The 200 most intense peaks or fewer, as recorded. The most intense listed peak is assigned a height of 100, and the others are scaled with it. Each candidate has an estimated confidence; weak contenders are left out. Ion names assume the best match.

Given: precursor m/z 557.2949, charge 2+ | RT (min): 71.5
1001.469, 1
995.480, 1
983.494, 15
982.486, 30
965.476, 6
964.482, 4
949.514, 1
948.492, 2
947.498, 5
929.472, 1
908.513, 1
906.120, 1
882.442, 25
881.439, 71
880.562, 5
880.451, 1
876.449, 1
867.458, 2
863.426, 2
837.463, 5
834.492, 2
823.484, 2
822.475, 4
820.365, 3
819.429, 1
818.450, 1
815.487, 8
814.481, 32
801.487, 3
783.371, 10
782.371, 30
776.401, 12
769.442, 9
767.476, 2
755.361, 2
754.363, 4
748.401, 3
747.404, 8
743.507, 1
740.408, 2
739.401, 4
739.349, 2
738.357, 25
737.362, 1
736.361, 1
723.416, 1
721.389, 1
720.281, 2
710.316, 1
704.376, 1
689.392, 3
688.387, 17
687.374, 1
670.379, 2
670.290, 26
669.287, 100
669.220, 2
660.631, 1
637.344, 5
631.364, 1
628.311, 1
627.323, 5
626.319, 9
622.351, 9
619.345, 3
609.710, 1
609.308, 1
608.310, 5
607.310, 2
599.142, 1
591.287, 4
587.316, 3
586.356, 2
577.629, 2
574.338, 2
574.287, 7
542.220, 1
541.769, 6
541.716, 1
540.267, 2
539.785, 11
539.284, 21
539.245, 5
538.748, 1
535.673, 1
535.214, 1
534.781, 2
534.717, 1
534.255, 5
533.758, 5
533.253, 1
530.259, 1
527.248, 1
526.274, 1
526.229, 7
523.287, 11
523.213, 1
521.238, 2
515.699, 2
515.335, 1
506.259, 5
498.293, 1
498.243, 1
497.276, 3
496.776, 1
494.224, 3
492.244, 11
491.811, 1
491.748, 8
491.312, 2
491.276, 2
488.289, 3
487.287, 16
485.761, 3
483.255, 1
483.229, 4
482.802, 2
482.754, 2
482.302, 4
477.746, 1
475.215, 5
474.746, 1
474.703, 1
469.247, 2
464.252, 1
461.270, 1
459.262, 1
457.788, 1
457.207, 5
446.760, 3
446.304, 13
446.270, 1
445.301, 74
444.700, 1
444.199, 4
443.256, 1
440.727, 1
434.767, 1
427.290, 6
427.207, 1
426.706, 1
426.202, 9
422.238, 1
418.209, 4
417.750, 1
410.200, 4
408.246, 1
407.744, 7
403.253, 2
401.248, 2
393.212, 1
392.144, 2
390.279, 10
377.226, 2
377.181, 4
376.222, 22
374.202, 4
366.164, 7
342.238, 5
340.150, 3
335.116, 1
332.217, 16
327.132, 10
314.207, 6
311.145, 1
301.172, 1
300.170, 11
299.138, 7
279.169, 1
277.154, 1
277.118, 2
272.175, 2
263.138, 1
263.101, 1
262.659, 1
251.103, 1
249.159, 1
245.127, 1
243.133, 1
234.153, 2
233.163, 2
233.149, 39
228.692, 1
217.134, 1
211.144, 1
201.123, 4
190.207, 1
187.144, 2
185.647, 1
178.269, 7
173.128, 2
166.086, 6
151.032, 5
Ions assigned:
- y2 +TI, 233.149
- y3 +V, 332.217
- y4 +I, 445.301
- y5 +E, 574.338
- y6 +G, 631.364
- y7 +G, 688.387
- b2 +YY, 327.132
- b3 +V, 426.202
- b6 +GGE, 669.287
- b7 +I, 782.371
- b8 +V, 881.439
- b9 +T, 982.486
- y3-H2O, 314.207
- y4-H2O, 427.290
- y7-H2O, 670.379
- y8-H2O, 769.442
- b8-H2O, 863.426
- b9-H2O, 964.482
- a2, 299.138
- internal VT-CO, 173.128
- internal VT, 201.123
- internal EI, 243.133
- internal YV, 263.138
- internal YVGG, 377.181
- y2 13C, 234.153
- b3 13C, 427.207
- y4 13C, 446.304
- b6 13C, 670.290
- y7 13C, 689.392
- b7 13C, 783.371
- b8 13C, 882.442
- b9 13C, 983.494
Ranking:
- YYVGGEIVTI [high]
Elemental formula: C53H80N10O16
Precursor mass error: -0.1 ppm
Bonds covered: 8 of 9
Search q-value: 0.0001
Taxon: Homo sapiens
Observed mass: 1112.575 Da
Further peaks fit a co-eluting peptide: RYEAAFPFL (2+), giving y2 279.169, y3 376.222, y4 523.287, b5 591.287, b6 738.357

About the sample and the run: The sample was prepared from Homo sapiens. Experimental condition: extract: HLA ligand immunoaffinity purification; method: Orbitrap Fusion Lumos DDA. There was no protease digestion in this experiment. Precursor fragmentation: CID.